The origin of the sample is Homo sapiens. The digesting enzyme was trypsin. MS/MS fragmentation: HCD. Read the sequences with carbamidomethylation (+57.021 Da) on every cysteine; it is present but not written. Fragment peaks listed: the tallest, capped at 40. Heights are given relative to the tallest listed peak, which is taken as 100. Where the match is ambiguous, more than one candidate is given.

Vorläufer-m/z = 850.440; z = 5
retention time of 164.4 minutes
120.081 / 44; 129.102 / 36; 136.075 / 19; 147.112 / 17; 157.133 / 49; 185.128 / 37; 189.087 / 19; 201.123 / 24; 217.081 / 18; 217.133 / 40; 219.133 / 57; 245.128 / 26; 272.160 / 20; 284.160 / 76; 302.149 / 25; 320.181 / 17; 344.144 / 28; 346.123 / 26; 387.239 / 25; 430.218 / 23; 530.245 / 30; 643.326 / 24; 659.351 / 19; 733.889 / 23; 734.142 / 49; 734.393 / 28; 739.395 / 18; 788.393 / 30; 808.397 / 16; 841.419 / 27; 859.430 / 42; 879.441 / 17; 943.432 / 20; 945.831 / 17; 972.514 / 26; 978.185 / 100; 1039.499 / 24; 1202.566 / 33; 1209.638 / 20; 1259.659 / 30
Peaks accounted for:
147.112 y1 +K
739.395 y19+++
1209.638 y21++ +SN(deam)
659.351 b6
788.393 b7 +E
859.430 b8 +A
972.514 b9 +I
1202.566 b11 +DD
129.102 y1-H2O
841.419 b8-H2O
272.160 internal GIT
302.149 internal PFG
344.144 internal IDD
120.081 imm(F)
136.075 imm(Y)
Peptide candidates:
1) QFLQAAEAIDDIPFGITSN(deam)SDVFSKYQLDKDGVVLFKK (35%)
2) QFLQAAEAIDDIPFGITSNSDVFSKYQ(deam)LDKDGVVLFKK (15%)
3) QFLQAAEAIDDIPFGITSNSDVFSKYQLDKDGVVLFKK as its M+1 isotope (10%)
4) something unlisted (40%)